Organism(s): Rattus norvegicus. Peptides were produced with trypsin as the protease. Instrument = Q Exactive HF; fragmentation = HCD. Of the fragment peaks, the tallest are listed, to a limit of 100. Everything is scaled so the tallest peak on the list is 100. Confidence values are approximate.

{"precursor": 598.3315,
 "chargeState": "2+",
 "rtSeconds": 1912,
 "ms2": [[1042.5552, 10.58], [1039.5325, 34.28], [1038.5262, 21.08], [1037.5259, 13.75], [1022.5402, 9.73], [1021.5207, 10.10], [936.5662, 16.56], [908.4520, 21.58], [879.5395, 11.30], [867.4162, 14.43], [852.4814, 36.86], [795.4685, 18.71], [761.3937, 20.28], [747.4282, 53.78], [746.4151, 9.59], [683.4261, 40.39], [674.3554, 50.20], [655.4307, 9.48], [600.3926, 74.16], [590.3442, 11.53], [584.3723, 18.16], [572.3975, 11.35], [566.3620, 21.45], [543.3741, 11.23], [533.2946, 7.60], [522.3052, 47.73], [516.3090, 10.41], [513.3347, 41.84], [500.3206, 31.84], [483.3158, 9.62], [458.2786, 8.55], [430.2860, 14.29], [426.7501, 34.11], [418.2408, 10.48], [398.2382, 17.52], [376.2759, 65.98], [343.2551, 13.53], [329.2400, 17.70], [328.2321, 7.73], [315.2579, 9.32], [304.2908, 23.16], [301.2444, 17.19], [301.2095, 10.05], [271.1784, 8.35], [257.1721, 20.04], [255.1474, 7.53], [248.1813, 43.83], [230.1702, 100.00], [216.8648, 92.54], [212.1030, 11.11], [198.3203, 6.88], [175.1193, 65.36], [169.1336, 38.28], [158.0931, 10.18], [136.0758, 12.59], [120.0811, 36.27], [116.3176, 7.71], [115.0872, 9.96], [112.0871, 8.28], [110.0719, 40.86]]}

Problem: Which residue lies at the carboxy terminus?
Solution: Arginine, R.

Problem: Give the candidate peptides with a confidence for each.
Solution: [TMT6plex]-VTEDSFIR
Estimated confidence: very strong, 99%
Also possible: nothing close

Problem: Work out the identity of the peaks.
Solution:
  230.1702 intact tag
  175.1193 y1
  674.3554 b4
  522.3052 y4
  120.0811 immonium F
  908.4520 b6
  761.3937 b5
  329.2400 b1
  301.2444 a1
  867.4162 y7
  430.2860 b2
  418.2408 y3-17
  158.0931 y1-17
  1021.5207 b7
  271.1784 y2-17
  112.0871 immonium R-17
Probable second peptide in the scan: [TMT6plex]-ISLGM[Oxidation]PVGPNAHK[TMT6plex], 3+, precursor 599.02. Ions: y1 376.2759, y2 513.3347, b3 543.3741, y3 584.3723, b4 600.3926, b5 747.4282, y5 795.4685